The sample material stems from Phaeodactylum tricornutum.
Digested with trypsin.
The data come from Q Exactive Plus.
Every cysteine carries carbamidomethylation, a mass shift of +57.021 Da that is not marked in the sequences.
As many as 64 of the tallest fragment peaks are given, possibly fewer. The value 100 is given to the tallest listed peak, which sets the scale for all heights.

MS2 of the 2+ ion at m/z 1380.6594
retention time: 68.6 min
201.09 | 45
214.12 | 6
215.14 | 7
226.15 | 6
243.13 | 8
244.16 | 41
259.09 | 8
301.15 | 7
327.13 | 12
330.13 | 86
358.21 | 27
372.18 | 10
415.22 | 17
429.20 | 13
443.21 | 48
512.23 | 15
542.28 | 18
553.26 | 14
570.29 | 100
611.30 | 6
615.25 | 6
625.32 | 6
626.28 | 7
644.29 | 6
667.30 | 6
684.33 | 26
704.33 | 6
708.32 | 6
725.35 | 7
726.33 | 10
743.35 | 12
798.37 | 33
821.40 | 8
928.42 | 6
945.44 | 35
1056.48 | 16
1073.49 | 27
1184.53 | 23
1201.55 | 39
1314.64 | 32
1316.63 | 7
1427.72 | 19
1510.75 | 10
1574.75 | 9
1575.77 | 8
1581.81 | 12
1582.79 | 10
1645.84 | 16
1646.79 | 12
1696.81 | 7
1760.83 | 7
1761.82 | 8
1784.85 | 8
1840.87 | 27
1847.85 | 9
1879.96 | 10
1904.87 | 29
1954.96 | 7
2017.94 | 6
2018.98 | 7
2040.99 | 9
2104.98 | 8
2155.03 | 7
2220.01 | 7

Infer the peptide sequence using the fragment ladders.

Precursor m/z 1380.6594 at 2+ works out to 2759.304 Da neutral mass.

Here is the y series, read from the C-terminus and starting from water plus a proton (19.018):
y2 244.16: +225.14 = a gap that may be K + P (this step gives no order)
y3 358.21: +114.05 = N
y5 570.29: +212.08 = a gap that may be D + P (this step gives no order)
y6 684.33: +114.04 = N
y7 798.37: +114.04 = N
y8 945.44: +147.07 = F
y9 1073.49: +128.05 = Q
y10 1201.55: +128.06 = Q
y11 1314.64: +113.09 = L/I
y12 1427.72: +113.08 = L/I
y13 1574.75: +147.03 = M(+15.99)
y ion 1760.83: +186.08 = a gap that may be W, or A + D, or E + G (this step gives no order)
y ion 1847.85: +87.02 = S
y ion 1904.87: +57.02 = G
y ion 2017.94: +113.07 = L/I
y ion 2104.98: +87.04 = S
Step from the final y ion to the whole peptide (MH+): 655.33 = an unassigned stretch

b series, read from the N-terminus, beginning at a proton (1.007):
b2 201.09: +200.08 = a gap that may be A + E (this step gives no order)
b3 330.13: +129.04 = E
b4 443.21: +113.08 = L/I
b5 542.28: +99.07 = V
b7 743.35: +201.07 = a gap that may be N + S (this step gives no order)

The complement of y 2104.98 lies 114.06 from b 542.28: N

Sequence with mass gaps: {200.08}ELVNSLGS{186.08}M(+15.99)LLQQFNN{212.08}N{225.14}. Any L could be I.

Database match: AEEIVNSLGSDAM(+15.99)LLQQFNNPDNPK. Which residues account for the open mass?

AE weighs 200.080, for the gap of 200.08.
DA weighs 186.064, for the gap of 186.08.
PD weighs 212.080, for the gap of 212.08.
PK weighs 225.148, for the gap of 225.14.
Its calculated mass is 2759.307 Da, and the precursor gives 2759.304.

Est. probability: 99%
Explained peaks:
| m/z | ion |
|---|---|
| 201.09 | b2 |
| 214.12 | int(VN) |
| 215.14 | int(EI-CO) |
| 226.15 | y2-H2O |
| 243.13 | int(EI) |
| 244.16 | y2 |
| 259.09 | int(EE) |
| 301.15 | int(VNS) |
| 327.13 | int(NPD) |
| 330.13 | b3 |
| 358.21 | y3 |
| 415.22 | a4 |
| 443.21 | b4 |
| 542.28 | b5 |
| 553.26 | y5-NH3 |
| 570.29 | y5 |
| 667.30 | y6-NH3 |
| 684.33 | y6 |
| 725.35 | b7-H2O |
| 726.33 | b7-NH3 |
| 743.35 | b7 |
| 798.37 | y7 |
| 945.44 | y8 |
| 1056.48 | y9-NH3 |
| 1073.49 | y9 |
| 1184.53 | y10-NH3 |
| 1201.55 | y10 |
| 1314.64 | y11 |
| 1427.72 | y12 |
| 1510.75 | y13-CH4SO |
| 1574.75 | y13 |
| 1696.81 | y15-CH4SO |
| 1760.83 | y15 |
| 1761.82 | y15 isotope |
| 1840.87 | y17-CH4SO |
| 1847.85 | y16 |
| 1904.87 | y17 |
| 2017.94 | y18 |
| 2040.99 | y19-CH4SO |
| 2104.98 | y19 |
| 2155.03 | y20-CH4SO |